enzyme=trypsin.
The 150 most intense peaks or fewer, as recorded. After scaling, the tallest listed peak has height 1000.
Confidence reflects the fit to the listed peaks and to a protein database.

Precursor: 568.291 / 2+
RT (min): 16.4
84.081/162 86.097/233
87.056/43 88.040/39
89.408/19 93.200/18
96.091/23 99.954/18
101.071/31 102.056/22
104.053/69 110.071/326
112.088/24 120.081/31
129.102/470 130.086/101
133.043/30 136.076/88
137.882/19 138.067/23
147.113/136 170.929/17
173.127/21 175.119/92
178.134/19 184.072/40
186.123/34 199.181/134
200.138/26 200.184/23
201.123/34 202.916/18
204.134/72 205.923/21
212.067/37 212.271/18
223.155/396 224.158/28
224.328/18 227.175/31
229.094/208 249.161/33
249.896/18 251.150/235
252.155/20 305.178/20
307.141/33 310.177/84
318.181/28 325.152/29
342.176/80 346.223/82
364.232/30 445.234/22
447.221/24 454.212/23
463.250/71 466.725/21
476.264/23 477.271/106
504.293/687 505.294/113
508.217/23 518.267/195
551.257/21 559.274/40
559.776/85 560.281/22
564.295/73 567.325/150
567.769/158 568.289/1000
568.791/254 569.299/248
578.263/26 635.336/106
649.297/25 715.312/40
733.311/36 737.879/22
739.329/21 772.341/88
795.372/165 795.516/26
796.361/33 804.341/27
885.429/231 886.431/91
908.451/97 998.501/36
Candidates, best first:
1. HILGHMENGK, probability 60%
2. HIIGHMENGK, probability 30%
The sequence fits with Ile and with Leu.
Observed mass: 1134.567 Da
Assigned peaks, assuming the first: [(147.113, "y1 +K"), (204.134, "y2 +G"), (318.181, "y3 +N"), (447.221, "y4 +E"), (578.263, "y5 +M"), (715.312, "y6 +H"), (772.341, "y7 +G"), (885.429, "y8 +L"), (998.501, "y9 +I"), (251.150, "b2 +HI"), (364.232, "b3 +L"), (466.725, "b8²⁺"), (129.102, "y1-H2O"), (130.086, "y1-NH3"), (186.123, "y2-H2O"), (346.223, "b3-H2O"), (223.155, "a2"), (559.274, "p-H2O²⁺"), (559.776, "p-NH3²⁺"), (568.289, "p²⁺"), (84.081, "imm(K-NH3)"), (86.097, "imm(L/I)"), (87.056, "imm(N)"), (102.056, "imm(E)"), (104.053, "imm(M)"), (110.071, "imm(H)"), (224.158, "a2 13C"), (252.155, "b2 13C"), (560.281, "p-NH3²⁺ 13C"), (568.791, "p²⁺ 13C"), (886.431, "y8 13C")]